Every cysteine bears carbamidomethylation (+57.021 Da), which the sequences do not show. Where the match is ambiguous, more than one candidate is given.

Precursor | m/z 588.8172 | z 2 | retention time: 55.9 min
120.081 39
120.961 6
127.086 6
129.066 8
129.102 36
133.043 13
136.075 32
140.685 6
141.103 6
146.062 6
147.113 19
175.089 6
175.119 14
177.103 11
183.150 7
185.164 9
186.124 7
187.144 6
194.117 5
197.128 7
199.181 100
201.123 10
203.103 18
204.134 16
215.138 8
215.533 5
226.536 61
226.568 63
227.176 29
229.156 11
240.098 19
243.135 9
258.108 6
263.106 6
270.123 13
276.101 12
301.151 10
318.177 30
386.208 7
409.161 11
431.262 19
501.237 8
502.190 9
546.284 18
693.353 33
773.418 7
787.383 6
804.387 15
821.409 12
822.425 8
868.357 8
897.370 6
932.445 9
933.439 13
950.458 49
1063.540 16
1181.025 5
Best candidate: IIEQFDINGK - very strong
Modifications: none; Chemical formula: C53H85N13O17; Error: +1.0 ppm; Share of listed intensity explained: 55%; Bonds covered: 9 of 9; Organism: Fervidobacterium changbaicum; Neutral mass: 1175.620 Da; Order not fixed by the main ion series: none
What each peak is: {"a2": 199.18, "y8": 950.46, "immonium F": 120.08, "y1-H2O": 129.10, "y6": 693.35, "y3": 318.18, "b2": 227.18, "y4": 431.26, "int(EQ-H2O)": 240.10, "y1": 147.11, "y5": 546.28, "y2": 204.13, "y9": 1063.54, "y7-NH3": 804.39, "y8-NH3": 933.44, "y7": 821.41, "y3-NH3": 301.15, "int(IE)": 243.14, "y8-H2O": 932.45, "int(IE-CO)": 215.14, "y2-H2O": 186.12, "int(EQ)": 258.11}

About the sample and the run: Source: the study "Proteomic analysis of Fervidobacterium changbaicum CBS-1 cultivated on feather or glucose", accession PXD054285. The analysed material came from Fervidobacterium changbaicum. Sample details: strain: CBS-1; genome: CP026721. Digestion protease: trypsin. Instrument used: Orbitrap Exploris 480.